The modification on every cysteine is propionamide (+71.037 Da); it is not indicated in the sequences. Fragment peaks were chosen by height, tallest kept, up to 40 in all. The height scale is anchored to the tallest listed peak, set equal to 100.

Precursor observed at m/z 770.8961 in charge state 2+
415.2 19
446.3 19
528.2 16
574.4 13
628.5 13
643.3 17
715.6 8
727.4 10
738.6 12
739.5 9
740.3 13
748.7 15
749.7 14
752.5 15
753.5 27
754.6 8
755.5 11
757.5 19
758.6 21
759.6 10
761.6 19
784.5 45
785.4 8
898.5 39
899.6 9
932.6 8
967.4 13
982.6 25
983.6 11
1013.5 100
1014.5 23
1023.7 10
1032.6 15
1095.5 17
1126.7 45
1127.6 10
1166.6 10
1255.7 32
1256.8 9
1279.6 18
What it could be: {"DGIEIDNPIQALDK": "very high, 99%"}
Modified residues: none | Chemical formula: C66H109N17O25 | Explained intensity: 65% | Cleavages seen: 9 of 13 | Species: Clostridioides difficile | Order not fixed by the main ion series: D1-I3, P8-I9, D13-K14
Assigned peaks: 1013.5 y_9, 784.5 y_7, 1126.7 y_10, 898.5 y_8, 1255.7 y_11, 1014.5 y_9 M+1, 446.3 y_4, 415.2 b_4, 1279.6 b_12, 1095.5 b_10, 643.3 b_6, 528.2 b_5, 628.5 y_11++, 740.3 b_7-NH3, 574.4 y_5, 967.4 b_9, 1166.6 b_11, 1127.6 y_10 M+1, 1256.8 y_11 M+1, 899.6 y_8 M+1, 785.4 y_7 M+1

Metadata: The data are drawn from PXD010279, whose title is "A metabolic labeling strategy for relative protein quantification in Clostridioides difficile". Sample organism: Clostridioides difficile 630. The study establishes 15N metabolic labeling for relative protein quantification in Clostridioides difficile 630Δerm. Cytosolic proteomes of cells grown in complex medium (BHI) and two minimal media (CDMM, CDCM), harvested in late exponential and early stationary phase in biological triplicates, were spiked with a 15N-labelled heavy standard and compared with label-free quantification (NSAF, LFQ). Recorded for this sample: strain: 630Δerm; material: cells; extract: cytosolic protein fraction; medium: brain heart infusion (BHI) complex medium; time: late exponential phase; internal standard: 15N-labelled cells grown on 15N-CDCM. The digestion used trypsin. Measured on LTQ Orbitrap Velos (CID). MS2 resolution: low (0.5 m/z tolerance).